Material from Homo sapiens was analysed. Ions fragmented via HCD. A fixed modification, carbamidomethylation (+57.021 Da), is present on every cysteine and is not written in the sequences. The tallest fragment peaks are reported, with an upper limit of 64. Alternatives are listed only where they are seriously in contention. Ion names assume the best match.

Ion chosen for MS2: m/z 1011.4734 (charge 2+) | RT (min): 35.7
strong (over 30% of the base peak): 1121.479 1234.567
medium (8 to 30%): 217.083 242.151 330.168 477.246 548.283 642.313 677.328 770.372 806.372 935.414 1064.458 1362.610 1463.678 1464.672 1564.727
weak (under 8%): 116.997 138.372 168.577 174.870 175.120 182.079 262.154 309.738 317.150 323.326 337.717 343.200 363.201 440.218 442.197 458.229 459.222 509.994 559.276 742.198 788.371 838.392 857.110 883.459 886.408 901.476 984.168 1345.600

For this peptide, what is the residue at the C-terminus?
It is arginine (R).

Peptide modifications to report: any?
Nope.

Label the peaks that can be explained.
y1 +R (175.120) | y2 +S (262.154) | y3 +T (363.201) | y4 +N (477.246) | y5 +A (548.283) | y6 +E (677.328) | y7 +E (806.372) | y8 +E (935.414) | y9 +E (1064.458) | y10 +G (1121.479) | y11 +L (1234.567) | y12 +Q (1362.610) | y13 +T (1463.678) | y14 +T (1564.727) | b2 +SE (217.083) | b3 +I (330.168) | b4 +Q (458.229) | b5 +T (559.276) | b8 +TQL (901.476) | b4-H2O (440.218) | b6-H2O (642.313) | b7-H2O (770.372) | b8-H2O (883.459) | int IQ (242.151) | int IQT (343.200) | int QTTQ (459.222) | y13 13C (1464.672)

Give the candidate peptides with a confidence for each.
SEIQTTQLGEEEEANTSR
Probability: 99%

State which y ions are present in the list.
y1, y2, y3, y4, y5, y6, y7, y8, y9, y10, y11, y12, y13 and y14.